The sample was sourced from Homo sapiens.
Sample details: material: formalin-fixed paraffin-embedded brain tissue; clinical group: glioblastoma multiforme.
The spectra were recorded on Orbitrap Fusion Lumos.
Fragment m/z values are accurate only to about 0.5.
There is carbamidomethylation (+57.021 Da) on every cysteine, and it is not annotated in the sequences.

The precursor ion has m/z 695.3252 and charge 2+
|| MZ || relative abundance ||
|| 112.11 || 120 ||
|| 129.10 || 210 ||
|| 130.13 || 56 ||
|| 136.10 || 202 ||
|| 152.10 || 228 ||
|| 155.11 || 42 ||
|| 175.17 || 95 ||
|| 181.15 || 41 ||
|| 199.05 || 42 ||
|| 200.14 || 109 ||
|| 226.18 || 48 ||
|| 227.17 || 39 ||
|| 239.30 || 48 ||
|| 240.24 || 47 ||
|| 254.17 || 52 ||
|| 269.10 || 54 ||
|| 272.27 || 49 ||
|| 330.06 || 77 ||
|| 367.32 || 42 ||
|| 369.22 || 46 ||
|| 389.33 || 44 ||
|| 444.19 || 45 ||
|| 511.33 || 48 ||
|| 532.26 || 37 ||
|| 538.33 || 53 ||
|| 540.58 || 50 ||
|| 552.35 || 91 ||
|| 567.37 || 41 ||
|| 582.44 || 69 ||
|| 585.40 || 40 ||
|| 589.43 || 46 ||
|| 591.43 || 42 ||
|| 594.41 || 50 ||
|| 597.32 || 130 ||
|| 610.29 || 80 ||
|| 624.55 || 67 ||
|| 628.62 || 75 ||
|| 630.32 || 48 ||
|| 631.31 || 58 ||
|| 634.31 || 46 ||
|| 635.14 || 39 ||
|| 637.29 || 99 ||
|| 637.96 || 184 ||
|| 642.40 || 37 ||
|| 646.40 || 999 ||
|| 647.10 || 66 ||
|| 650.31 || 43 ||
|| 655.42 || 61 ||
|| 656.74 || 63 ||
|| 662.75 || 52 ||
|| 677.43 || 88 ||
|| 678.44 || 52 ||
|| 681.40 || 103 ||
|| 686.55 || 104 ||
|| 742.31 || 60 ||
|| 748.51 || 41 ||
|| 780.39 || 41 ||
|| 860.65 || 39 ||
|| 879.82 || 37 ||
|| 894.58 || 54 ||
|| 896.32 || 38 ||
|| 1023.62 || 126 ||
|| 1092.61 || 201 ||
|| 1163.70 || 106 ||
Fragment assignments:
| m/z | ion |
|---|---|
| 175.17 | y1 +R |
| 389.33 | y3 +TL |
| 552.35 | y4 +Y |
| 681.40 | y5 +E |
| 780.39 | y6 +V |
| 894.58 | y7 +N |
| 1023.62 | y8 +E |
| 631.31 | y10(2+) +AS[Phospho] |
| 200.14 | b2 +KA |
| 367.32 | b3 +S[Phospho] |
| 610.29 | b5 +EN |
| 1092.61 | y9-H3PO4 |
| 1163.70 | y10-H3PO4 |
| 269.10 | b3-H3PO4 |
| 646.40 | parent-H3PO4(2+) |
| 686.55 | parent-H2O(2+) |
| 136.10 | imm. Y |
Candidate sequences:
  KAS[Phospho]ENVEYTLR | almost certain
Calculated mass: 1388.6337 Da | Share of listed intensity explained: 45% | Species: Homo sapiens | Precursor neutral mass: 1388.636 Da